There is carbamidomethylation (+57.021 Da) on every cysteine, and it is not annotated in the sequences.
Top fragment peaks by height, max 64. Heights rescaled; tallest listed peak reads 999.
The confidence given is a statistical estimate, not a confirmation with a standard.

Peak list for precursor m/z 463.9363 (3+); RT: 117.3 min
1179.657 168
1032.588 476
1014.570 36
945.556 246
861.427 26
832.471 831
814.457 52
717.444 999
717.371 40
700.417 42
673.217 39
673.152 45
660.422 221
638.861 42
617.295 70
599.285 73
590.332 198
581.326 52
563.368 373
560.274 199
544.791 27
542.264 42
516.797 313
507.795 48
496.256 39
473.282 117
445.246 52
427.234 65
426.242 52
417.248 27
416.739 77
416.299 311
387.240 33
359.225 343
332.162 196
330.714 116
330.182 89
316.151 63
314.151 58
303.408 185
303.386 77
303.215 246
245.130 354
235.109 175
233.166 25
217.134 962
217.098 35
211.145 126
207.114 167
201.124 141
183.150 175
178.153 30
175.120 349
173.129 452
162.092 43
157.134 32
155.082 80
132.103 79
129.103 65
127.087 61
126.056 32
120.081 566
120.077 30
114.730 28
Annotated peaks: y1 +R 175.12; y2 +K 303.22; y3 +I 416.30; y4 +F 563.37; y5 +P 660.42; y5(2+) 330.71; y6 +G 717.44; y6(2+) 359.23; y7 +D 832.47; y7(2+) 416.74; y8 +L 945.56; y8(2+) 473.28; y9 +S 1032.59; y9(2+) 516.80; y10 +F 1179.66; y10(2+) 590.33; y11(2+) +P 638.86; y11(3+) 426.24; b2 +IP 211.15; b4 +FS 445.25; y6-17 700.42; y7-18 814.46; y9-18 1014.57; y9-18(2+) 507.80; y10-18(2+) 581.33; b4-18 427.23; a2 183.15; a4 417.25; internal GP-28 127.09; internal GP 155.08; internal SL-28 173.13; internal SL 201.12; internal FS-28 207.11; internal FS-18 217.10; internal PF-28 217.13; internal FS 235.11; internal PF 245.13; internal PFS-18 314.15; internal SLD 316.15; internal PFS 332.16; internal PFSLD 560.27; internal PFSLDG 617.30; Imm-F 120.08
Interpretation: IPFSLDGPFIKR
Est. probability: 0.99
Also possible: none in contention
Mods: none
Chemical formula: C67H104N16O16
Monoisotopic mass: 1388.7816 Da
Observed mass: 1388.787 Da
Order taken from the database: none

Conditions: The material is from Drosophila melanogaster. Enzyme used for proteolysis: trypsin. Fragmentation = HCD.